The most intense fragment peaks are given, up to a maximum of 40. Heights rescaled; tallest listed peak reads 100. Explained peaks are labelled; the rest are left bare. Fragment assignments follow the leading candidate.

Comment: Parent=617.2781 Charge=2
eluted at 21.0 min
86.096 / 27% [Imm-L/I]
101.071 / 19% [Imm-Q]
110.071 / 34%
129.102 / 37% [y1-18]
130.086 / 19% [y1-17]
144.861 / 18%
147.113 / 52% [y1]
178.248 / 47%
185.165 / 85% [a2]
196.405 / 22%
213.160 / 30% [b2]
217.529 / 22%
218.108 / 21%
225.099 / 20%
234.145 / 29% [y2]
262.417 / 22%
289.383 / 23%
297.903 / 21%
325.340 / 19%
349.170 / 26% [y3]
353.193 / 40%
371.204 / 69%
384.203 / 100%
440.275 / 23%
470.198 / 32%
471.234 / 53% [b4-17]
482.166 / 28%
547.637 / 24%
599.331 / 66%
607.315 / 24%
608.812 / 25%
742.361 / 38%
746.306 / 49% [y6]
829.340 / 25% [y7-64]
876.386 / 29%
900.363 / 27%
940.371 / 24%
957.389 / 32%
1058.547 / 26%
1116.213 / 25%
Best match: VLQM[+15.9949]SM[+15.9949]YDSK
Conf.: confident
Next best: none
Modified residues: oxidation on M4 and oxidation on M6
Molecular formula: C51H84N12O19S2
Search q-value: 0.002
Measured neutral mass: 1232.542 Da

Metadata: organism=Prevotella intermedia ATCC 25611 = DSM 20706. Sample details: strain: ATCC 25611. Protease for the digest: trypsin. The measurements were made on Orbitrap Fusion Lumos.